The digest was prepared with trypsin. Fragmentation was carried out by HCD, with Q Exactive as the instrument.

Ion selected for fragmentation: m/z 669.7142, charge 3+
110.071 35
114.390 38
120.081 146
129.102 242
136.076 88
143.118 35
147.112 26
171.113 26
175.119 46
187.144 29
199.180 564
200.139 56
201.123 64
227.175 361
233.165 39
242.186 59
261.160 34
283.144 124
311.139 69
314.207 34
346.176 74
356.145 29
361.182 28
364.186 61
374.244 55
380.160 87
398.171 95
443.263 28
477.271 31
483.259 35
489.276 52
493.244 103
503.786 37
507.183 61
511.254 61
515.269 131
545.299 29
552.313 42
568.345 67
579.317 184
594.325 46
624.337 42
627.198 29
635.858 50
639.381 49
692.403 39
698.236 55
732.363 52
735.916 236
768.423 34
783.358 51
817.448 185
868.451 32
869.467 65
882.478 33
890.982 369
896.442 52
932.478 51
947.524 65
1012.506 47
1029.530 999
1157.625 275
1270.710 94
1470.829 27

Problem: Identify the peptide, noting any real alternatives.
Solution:
1. IIFYSLIKPSINEKGER, probability 99%

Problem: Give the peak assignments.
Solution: 175.119 (y1) | 361.182 (y3) | 489.276 (y4) | 732.363 (y6) | 932.478 (y8) | 1029.530 (y9) | 515.269 (y9^2+) | 1157.625 (y10) | 579.317 (y10^2+) | 1270.710 (y11) | 635.858 (y11^2+) | 692.403 (y12^2+) | 1470.829 (y13) | 735.916 (y13^2+) | 817.448 (y14^2+) | 545.299 (y14^3+) | 890.982 (y15^2+) | 594.325 (y15^3+) | 947.524 (y16^2+) | 227.175 (b2) | 374.244 (b3) | 624.337 (b5) | 1012.506 (y9-NH3) | 199.180 (a2) | 201.123 (int. SL) | 233.165 (int. IF-CO) | 242.186 (int. IK) | 261.160 (int. IF) | 283.144 (int. FY-CO) | 311.139 (int. FY) | 314.207 (int. SLI) | 346.176 (int. YSL-H2O) | 364.186 (int. YSL) | 380.160 (int. FYS-H2O) | 398.171 (int. FYS) | 477.271 (int. YSLI) | 511.254 (int. IFYS) | 120.081 (Imm-F) | 136.076 (Imm-Y)